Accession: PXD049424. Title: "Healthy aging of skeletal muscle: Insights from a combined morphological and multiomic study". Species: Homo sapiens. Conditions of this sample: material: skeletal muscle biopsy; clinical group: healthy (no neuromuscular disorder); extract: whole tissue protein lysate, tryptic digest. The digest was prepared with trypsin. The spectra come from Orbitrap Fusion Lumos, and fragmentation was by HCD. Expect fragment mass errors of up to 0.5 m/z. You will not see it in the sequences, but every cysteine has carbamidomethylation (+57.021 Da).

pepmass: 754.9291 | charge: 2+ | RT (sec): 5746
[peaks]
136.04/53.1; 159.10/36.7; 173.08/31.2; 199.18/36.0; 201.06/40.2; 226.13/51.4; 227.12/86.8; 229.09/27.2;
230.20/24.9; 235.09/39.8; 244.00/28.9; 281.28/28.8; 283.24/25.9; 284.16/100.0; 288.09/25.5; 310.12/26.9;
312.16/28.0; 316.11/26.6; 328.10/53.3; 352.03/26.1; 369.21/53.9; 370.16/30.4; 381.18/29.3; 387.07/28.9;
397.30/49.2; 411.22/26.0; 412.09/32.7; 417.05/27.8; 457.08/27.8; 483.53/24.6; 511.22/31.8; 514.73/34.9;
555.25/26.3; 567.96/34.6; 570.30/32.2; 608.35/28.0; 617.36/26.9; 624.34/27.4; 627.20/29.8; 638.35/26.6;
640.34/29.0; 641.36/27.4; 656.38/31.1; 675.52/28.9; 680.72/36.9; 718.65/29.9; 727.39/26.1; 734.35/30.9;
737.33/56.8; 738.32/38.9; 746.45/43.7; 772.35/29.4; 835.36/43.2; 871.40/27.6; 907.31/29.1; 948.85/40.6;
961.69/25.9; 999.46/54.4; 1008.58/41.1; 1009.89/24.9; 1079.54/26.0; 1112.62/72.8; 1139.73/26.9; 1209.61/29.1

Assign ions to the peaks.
{"y2 +AH": 227.12, "y5 +TEL": 570.30, "y6 +A": 641.36, "y7 +M": 772.35, "y8 +V": 871.40, "y9 +Q": 999.46, "y10 +I": 1112.62, "b3 +IGL": 284.16, "b4 +I": 397.30, "b6 +IQ": 638.35, "y6-NH3": 624.34}

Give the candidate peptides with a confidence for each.
1) IGLIIQVMATELAH (99%)

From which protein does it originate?
Phosphorylase b kinase regulatory subunit alpha, skeletal muscle isoform (PHKA1, P46020), residues 920 to 933.